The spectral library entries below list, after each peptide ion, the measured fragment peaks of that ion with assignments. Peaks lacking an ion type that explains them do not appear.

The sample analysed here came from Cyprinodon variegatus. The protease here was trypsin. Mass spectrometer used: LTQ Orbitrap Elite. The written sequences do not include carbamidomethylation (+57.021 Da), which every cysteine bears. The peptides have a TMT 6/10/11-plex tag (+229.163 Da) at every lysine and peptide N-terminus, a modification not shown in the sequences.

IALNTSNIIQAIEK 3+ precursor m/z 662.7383
101.071 7 imm. Q
228.135 9 internal LN
230.170 40 cleaved tag
242.150 8 internal IQ
343.254 17 b1+
376.276 42 y1+
400.248 6 y5-H2O++
414.291 38 b2+
487.309 8 y2-H2O+
505.318 67 y2+
527.375 52 b3+
618.403 40 y3+
641.418 72 b4+
689.438 55 y4+
724.454 14 b5-H2O+
742.463 26 b5+
800.468 13 y5-NH3+
811.489 33 b6-H2O+
817.497 24 y5+
829.495 23 b6+
915.541 23 a7+
925.528 14 b7-H2O+
943.541 100 b7+
1056.618 14 b8+
Certainty: 99%

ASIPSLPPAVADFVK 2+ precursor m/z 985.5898
167.081 5 internal PS-H2O
169.097 6 internal PA
185.092 7 internal PS
195.113 3 internal PP
230.170 41 cleaved tag
266.150 15 internal PPA
268.166 4 internal PAV
273.212 10 a1+
280.165 4 internal SIP-H2O
298.176 3 internal SIP
301.207 20 b1+
334.140 3 internal ADF
360.245 21 a2+
365.218 14 internal PPAV
370.230 6 b2-H2O+
376.276 26 y1+
388.240 100 b2+
436.255 4 internal PPAVA
454.229 3 internal PAVAD
473.329 37 a3+
475.345 11 y2+
483.312 6 b3-H2O+
501.324 47 b3+
551.282 14 internal PPAVAD
598.372 3 b4+
622.413 22 y3+
657.414 8 a5+
667.398 7 b5-H2O+
685.408 30 b5+
737.442 10 y4+
770.497 19 a6+
798.492 12 b6+
808.474 10 y5+
907.544 4 y6+
1075.634 17 y8+
1172.689 33 y9+
1469.845 5 y12+
Certainty: 99%

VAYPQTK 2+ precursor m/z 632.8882
136.076 4 imm. Y
230.170 100 cleaved tag
301.244 31 a1+
309.155 2 internal PQT-H2O
327.167 5 internal PQT
329.239 42 b1+
372.281 11 a2+
376.276 17 y1+
400.276 66 b2+
459.314 2 y2-H2O+
477.324 20 y2+
535.344 22 a3+
563.339 35 b3+
588.354 4 y3-NH3+
605.383 9 y3+
660.391 1 b4+
684.423 2 y4-H2O+
702.435 74 y4+
760.456 3 a5+
788.450 4 b5+
865.496 12 y5+
936.538 12 y6+
1264.766 23 parent+
Certainty: 99%